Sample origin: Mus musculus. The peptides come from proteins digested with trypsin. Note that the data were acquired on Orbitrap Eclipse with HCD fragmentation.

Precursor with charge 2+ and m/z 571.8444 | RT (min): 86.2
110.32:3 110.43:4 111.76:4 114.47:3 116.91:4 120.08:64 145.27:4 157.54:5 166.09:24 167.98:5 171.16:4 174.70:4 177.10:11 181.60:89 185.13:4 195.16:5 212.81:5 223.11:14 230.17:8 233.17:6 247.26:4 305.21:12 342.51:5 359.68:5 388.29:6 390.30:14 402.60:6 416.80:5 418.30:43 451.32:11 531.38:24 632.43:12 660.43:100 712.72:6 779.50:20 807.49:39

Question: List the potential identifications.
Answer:
  [TMTpro]-LLEFIGF - confident

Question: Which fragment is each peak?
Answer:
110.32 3 unassigned
110.43 4 unassigned
111.76 4 unassigned
114.47 3 unassigned
116.91 4 unassigned
120.08 64 imm. F
145.27 4 unassigned
157.54 5 unassigned
166.09 24 y1
167.98 5 unassigned
171.16 4 unassigned
174.70 4 unassigned
177.10 11 unassigned
181.60 89 unassigned
185.13 4 unassigned
195.16 5 unassigned
212.81 5 unassigned
223.11 14 y2
230.17 8 unassigned
233.17 6 unassigned
247.26 4 unassigned
305.21 12 cleaved tag
342.51 5 unassigned
359.68 5 unassigned
388.29 6 unassigned
390.30 14 a1
402.60 6 unassigned
416.80 5 unassigned
418.30 43 b1
451.32 11 unassigned
531.38 24 b2
632.43 12 a3
660.43 100 b3
712.72 6 unassigned
779.50 20 a4
807.49 39 b4

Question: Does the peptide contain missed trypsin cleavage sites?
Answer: It has none.

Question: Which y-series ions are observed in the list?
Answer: y1 and y2.

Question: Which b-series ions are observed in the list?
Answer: b1, b2, b3 and b4.

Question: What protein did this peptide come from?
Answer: Tetratricopeptide repeat protein 39B (Ttc39b, Q8BYY4), residues 257 to 263.